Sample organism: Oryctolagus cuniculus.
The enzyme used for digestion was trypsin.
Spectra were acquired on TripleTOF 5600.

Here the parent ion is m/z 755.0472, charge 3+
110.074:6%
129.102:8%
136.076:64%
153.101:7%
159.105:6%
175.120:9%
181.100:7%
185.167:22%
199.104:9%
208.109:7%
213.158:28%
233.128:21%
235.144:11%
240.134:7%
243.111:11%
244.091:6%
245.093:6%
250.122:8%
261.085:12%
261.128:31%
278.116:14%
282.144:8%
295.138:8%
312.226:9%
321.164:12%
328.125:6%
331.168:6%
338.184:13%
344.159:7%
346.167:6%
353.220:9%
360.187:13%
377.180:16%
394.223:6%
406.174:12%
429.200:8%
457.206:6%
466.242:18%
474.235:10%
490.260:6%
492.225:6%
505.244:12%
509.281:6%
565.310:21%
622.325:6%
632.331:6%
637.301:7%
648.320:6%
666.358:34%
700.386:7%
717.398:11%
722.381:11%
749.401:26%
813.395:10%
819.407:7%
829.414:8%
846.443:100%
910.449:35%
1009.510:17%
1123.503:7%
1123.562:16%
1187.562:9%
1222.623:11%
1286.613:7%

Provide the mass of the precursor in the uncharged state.
The m/z less the proton mass (1.00728), all multiplied by 3, is 2262.120 Da.

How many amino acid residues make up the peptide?
18 residues in total.

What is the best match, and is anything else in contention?
IVVYNQPYVNYPM[Oxidation]TVQYR 0.99

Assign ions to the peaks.
175.120 y1, 338.184 y2, 466.242 y3, 565.310 y4, 666.358 y5, 813.395 y6, 910.449 y7, 1187.562 y9, 1286.613 y10, 213.158 b2, 312.226 b3, 717.398 b6, 749.401 y6-CH4SO, 846.443 y7-CH4SO, 1009.510 y8-CH4SO, 1123.562 y9-CH4SO, 1222.623 y10-CH4SO, 185.167 a2, 377.180 VYN internal, 406.174 YNQ internal, 474.235 PYVN internal, 505.244 VYNQ internal, 637.301 PYVNY internal, 136.076 imm(Y)

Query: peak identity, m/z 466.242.
What appears at m/z 466.242 is y3, namely the last 3 residues (QYR), charge 1+.